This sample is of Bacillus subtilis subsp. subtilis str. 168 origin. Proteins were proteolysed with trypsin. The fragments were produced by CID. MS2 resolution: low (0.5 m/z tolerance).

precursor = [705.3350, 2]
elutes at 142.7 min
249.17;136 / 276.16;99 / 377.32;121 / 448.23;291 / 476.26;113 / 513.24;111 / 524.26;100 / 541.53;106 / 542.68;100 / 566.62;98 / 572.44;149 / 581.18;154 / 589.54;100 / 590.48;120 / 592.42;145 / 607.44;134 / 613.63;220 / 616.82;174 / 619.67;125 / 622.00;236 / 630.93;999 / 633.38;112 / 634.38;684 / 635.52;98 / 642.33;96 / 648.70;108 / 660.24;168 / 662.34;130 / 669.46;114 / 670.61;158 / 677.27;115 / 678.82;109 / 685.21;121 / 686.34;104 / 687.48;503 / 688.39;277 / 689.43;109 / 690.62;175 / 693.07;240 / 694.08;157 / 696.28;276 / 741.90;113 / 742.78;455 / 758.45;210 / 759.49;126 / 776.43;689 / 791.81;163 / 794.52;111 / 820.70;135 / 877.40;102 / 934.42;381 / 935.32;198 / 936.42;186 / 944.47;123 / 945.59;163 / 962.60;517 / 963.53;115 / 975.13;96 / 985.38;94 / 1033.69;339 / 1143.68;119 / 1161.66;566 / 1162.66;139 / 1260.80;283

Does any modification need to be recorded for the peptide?
Modifications to report: none.

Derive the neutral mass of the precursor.
Neutral mass = 2 × (m/z − 1.00728) = 1408.655 Da.

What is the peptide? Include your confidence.
FQTVGGWWAQVM, 99%

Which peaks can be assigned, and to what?
ion	m/z
y2	249.17
b2	276.16
y3 or b3	377.32
y4	448.23
b4	476.26
b6-H2O	572.44
b6	590.48
y5	634.38
y5 isotope	635.52
prec-H2O++	696.28
b7-H2O	758.45
b7	776.43
y7	877.40
y8	934.42
y8 isotope	935.32
b8-H2O	944.47
b8-NH3	945.59
b8	962.60
b8 isotope	963.53
y9	1033.69
b10-H2O	1143.68
b10	1161.66
b10 isotope	1162.66
b11	1260.80

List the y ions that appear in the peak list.
y2, y4, y5, y7, y8 and y9.